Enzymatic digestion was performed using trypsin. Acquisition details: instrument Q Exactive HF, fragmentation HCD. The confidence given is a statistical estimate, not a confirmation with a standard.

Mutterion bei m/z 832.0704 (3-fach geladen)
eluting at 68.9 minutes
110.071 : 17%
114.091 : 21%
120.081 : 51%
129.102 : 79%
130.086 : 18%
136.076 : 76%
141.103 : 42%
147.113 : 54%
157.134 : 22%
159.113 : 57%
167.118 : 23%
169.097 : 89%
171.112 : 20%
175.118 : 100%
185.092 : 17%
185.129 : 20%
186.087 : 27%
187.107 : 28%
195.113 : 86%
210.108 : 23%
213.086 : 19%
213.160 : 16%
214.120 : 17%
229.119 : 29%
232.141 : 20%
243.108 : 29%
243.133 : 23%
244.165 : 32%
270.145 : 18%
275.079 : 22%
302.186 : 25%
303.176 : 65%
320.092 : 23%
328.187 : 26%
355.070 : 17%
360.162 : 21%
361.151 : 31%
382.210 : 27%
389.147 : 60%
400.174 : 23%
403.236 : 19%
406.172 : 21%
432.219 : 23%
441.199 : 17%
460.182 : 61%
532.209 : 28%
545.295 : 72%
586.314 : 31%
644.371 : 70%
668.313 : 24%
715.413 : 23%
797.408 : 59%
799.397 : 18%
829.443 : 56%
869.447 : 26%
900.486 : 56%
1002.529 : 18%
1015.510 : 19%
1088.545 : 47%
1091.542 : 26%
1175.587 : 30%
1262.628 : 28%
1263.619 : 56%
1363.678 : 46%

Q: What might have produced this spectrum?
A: ANGYAIPAVNC(cam)TSSSTANAVLEAGR [0.99]

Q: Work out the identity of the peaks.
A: imm. Y (136.076) | y1 (175.118) | b2 (186.087) | y2 (232.141) | b3 (243.108) | y3 (303.176) | internal PAVN (382.210) | b4-NH3 (389.147) | b4 (406.172) | y4 (432.219) | b5-NH3 (460.182) | y6 (644.371) | y7 (715.413) | y8 (829.443) | y9 (900.486) | y12 (1175.587) | y13 (1262.628) | y14 (1363.678)

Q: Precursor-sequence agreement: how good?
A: m/z calculated: 832.0712. Resulting error: -1.0 ppm.

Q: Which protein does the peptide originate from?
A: fructose-bisphosphate aldolase (Fba3, B7G4R3), residues 27 to 51.

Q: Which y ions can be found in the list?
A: y1, y2, y3, y4, y6, y7, y8, y9, y12, y13 and y14.

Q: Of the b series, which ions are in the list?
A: b2, b3 and b4.